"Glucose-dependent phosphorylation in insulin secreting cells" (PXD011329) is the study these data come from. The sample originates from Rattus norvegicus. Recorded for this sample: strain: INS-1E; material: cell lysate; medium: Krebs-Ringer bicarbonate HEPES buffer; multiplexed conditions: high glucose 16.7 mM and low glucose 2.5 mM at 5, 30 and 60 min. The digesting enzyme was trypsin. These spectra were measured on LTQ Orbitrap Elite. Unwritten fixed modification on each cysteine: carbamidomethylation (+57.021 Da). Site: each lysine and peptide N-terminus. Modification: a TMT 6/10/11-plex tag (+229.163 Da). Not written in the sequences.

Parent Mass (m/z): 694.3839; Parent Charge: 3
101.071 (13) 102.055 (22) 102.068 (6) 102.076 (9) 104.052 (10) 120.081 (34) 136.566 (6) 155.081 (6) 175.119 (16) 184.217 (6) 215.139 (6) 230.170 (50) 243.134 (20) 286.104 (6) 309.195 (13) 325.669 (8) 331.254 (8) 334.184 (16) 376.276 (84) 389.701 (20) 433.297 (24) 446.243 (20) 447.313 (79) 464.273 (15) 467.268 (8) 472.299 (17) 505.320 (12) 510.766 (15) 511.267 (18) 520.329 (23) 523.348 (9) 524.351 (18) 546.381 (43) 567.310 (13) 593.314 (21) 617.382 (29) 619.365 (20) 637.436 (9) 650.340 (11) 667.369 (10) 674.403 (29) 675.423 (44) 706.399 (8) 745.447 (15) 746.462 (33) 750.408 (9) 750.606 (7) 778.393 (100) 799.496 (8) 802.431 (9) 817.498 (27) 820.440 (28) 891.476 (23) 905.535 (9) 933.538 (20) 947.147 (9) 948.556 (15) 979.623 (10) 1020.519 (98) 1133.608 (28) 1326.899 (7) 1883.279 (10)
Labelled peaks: 376.276 [y1], 447.313 [y2], 546.381 [y3], 675.423 [y4], 746.462 [y5], 817.498 [y6], 464.273 [b2], 593.314 [b3], 650.340 [b4], 778.393 [b5], 891.476 [b6], 1020.519 [b7], 1133.608 [b8], 799.496 [y6-18], 215.139 [int. IE-28], 243.134 [int. IE], 101.071 [immonium Q], 102.055 [immonium E], 104.052 [immonium M], 230.170 [whole tag]
Possible identities: {"AYEGQIEIMAAEVAK": 0.99}
Modifications: only the fixed ones; Calculated mass: 2080.1280 Da; Precursor error: +0.9 ppm; Precursor neutral mass: 2080.130 Da; Residues whose order the peaks leave open: A1-Y2